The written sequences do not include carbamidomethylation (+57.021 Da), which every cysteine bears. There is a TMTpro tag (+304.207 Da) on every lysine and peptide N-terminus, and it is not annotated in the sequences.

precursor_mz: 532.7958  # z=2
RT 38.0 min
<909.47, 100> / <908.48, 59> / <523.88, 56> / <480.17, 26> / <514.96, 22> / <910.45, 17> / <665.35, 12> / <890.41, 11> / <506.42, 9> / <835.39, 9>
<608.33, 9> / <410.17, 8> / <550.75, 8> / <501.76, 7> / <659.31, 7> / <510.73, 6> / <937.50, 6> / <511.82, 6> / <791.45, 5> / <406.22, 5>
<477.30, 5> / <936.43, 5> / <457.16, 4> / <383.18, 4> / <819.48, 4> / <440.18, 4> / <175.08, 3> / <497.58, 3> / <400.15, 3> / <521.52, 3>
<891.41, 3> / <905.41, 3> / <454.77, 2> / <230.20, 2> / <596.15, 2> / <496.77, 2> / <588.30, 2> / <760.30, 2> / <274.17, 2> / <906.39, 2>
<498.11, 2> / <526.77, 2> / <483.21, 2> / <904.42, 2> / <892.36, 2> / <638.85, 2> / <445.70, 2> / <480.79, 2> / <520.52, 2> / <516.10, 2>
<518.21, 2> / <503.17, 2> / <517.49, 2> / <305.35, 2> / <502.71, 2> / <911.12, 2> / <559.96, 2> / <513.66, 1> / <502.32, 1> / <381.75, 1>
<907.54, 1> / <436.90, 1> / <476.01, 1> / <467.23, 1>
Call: TAMGPGAR, probability 99%
Formula: C38[13C]7H78N12[15N]2O13S
Calculated mass: 1063.5769 Da
Mass error: +0.1 ppm
Share of listed intensity explained: 28%
Backbone bonds with an ion: 6 of 7
Protein's organism: Streptomyces formicae
Observed mass: 1063.577 Da
Order taken from the database: P5-G6
Annotated peaks:
ion	m/z
y1	175.08
y4	400.15
y5	457.16
y6	588.30
y7	659.31
b1	406.22
b2	477.30
b3	608.33
b4	665.35
b6	819.48
b7	890.41
y4-NH3	383.18
y5-NH3	440.18
a6	791.45
precursor-H2O 2+	523.88
b7 isotope	891.41

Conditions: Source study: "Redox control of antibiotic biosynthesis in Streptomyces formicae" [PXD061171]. Source organism: Streptomyces formicae. The sample: material: whole-cell biomass; medium: SFM agar; time: 5 days growth. Peptides were generated by digestion with trypsin. Mass spectrometer Orbitrap Eclipse, fragmentation CID. Fragment m/z values are accurate only to about 0.5.